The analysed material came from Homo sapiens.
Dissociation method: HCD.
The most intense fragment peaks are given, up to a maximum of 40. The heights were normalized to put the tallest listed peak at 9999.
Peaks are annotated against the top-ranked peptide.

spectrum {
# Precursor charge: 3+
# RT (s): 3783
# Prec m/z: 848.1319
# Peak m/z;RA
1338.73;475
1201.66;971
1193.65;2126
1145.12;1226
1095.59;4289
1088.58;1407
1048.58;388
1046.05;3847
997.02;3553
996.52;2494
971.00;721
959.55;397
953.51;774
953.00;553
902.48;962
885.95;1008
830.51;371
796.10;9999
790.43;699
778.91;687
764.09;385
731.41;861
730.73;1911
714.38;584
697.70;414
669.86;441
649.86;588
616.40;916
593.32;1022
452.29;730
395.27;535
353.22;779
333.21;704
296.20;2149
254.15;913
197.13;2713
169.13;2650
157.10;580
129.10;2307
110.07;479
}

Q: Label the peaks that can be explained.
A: 333.21 is y3; 616.40 is y6; 959.55 is y9; 1088.58 is y10; 1201.66 is y11; 1338.73 is y12; 669.86 is y12^2; 902.48 is y16^2; 953.00 is y17^2; 996.52 is y18^2; 1046.05 is y19^2; 1095.59 is y20^2; 1145.12 is y21^2; 1193.65 is y22^2; 796.10 is y22^3; 157.10 is b2; 254.15 is b3; 353.22 is b4; 452.29 is b5; 129.10 is a2; 169.13 is int. VP-CO; 197.13 is int. VP; 296.20 is int. VPV; 395.27 is int. VPVV; 110.07 is immonium H; 953.51 is y17^2 isotope; 997.02 is y18^2 isotope

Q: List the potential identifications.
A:
1. GVPVVVSTHTVQHLEEVDLGISVK (prob. 99%)